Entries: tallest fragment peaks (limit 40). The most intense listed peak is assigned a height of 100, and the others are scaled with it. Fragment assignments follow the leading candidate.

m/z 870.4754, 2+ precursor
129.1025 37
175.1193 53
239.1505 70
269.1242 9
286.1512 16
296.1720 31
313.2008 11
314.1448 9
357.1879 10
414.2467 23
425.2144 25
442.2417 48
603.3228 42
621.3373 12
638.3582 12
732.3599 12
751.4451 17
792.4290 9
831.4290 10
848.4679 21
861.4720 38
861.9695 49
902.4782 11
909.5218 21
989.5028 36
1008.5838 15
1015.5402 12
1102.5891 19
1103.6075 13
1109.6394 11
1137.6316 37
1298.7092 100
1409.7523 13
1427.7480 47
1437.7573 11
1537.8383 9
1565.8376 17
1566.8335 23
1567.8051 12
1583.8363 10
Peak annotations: y1 175.1193, y5 603.3228, y6 732.3599, y7 831.4290, y8 902.4782, y9 989.5028, y10 1102.5891, y12 1298.7092, y13 1427.7480, y14 1583.8363, y14²⁺ 792.4290, b2 313.2008, b3 442.2417, b5 638.3582, b6 751.4451, b8 909.5218, b9 1008.5838, b10 1137.6316, b13 1437.7573, b14 1565.8376, y2-NH3 286.1512, y3-NH3 357.1879, y13-H2O 1409.7523, y14-NH3 1566.8335, b2-NH3 296.1720, b3-NH3 425.2144, b5-NH3 621.3373, a1 129.1025, a3 414.2467, a10 1109.6394, a14 1537.8383, prec-H2O²⁺ 861.4720, prec-NH3²⁺ 861.9695
Likeliest peptide: (+57.02)-VREPVISAVEQTAQR
Estimated probability: 90%
PTMs: carbamidomethylation on the N-terminus
Molecular formula: C73H126N24O25
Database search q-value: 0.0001
Observed mass: 1738.936 Da
Order not fixed by the main ion series: P4-V5, Q11-A13

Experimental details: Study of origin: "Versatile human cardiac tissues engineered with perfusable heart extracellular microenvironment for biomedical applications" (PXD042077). The sample was taken from Sus scrofa domesticus. Experimental condition: material: decellularized heart extracellular matrix hydrogel. Digest: trypsin. MS instrument: Q Exactive HF | fragmentation: HCD.